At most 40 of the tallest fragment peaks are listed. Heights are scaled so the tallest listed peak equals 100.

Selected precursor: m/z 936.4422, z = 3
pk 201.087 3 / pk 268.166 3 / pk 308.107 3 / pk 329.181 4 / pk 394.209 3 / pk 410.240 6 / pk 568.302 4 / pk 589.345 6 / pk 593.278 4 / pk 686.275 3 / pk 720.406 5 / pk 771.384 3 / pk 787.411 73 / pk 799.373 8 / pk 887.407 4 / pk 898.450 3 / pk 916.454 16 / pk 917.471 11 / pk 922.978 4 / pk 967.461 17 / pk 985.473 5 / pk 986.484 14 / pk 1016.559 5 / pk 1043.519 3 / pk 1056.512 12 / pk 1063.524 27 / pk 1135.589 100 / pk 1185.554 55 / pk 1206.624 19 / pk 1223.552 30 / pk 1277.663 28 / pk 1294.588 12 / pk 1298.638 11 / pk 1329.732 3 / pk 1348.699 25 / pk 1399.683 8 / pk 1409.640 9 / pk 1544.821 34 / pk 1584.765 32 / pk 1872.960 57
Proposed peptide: AYH[Carbamidomethyl]EQLSVAEITNAC[Carbamidomethyl]FEPANQMVK
Assignment confidence: 25%
Next best: AYHE[Carbamidomethyl]QLSVAEITNAC[Carbamidomethyl]FEPANQMVK, probability 5%
These differ only in where the modification sits.
Precursor neutral mass: 2806.305 Da
Peak assignments for the leading candidate:
pk 201.087 3 <AE internal> / pk 268.166 3 <n/a> / pk 308.107 3 <C[Carbamidomethyl]F internal> / pk 329.181 4 <QLS internal> / pk 394.209 3 <y7^2+> / pk 410.240 6 <n/a> / pk 568.302 4 <n/a> / pk 589.345 6 <n/a> / pk 593.278 4 <b10^2+> / pk 686.275 3 <n/a> / pk 720.406 5 <n/a> / pk 771.384 3 <n/a> / pk 787.411 73 <y7> / pk 799.373 8 <b6> / pk 887.407 4 <n/a> / pk 898.450 3 <y8-H2O> / pk 916.454 16 <y8> / pk 917.471 11 <n/a> / pk 922.978 4 <n/a> / pk 967.461 17 <b8-H2O> / pk 985.473 5 <b8> / pk 986.484 14 <n/a> / pk 1016.559 5 <n/a> / pk 1043.519 3 <n/a> / pk 1056.512 12 <b9> / pk 1063.524 27 <y9> / pk 1135.589 100 <n/a> / pk 1185.554 55 <b10> / pk 1206.624 19 <n/a> / pk 1223.552 30 <y10> / pk 1277.663 28 <n/a> / pk 1294.588 12 <y11> / pk 1298.638 11 <b11> / pk 1329.732 3 <n/a> / pk 1348.699 25 <n/a> / pk 1399.683 8 <b12> / pk 1409.640 9 <n/a> / pk 1544.821 34 <n/a> / pk 1584.765 32 <b14> / pk 1872.960 57 <n/a>

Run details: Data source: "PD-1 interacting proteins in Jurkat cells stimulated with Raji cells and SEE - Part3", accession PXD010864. The material is from Homo sapiens. Conditions of this sample: strain: Jurkat T cells with Raji B cells; material: cell lysate; extract: Strep-Tactin affinity purification of PD-1 complexes. The protease here was trypsin. Instrument: Orbitrap Fusion Lumos. Where isotope peaks gave a fragment's charge, it was converted to its singly charged m/z.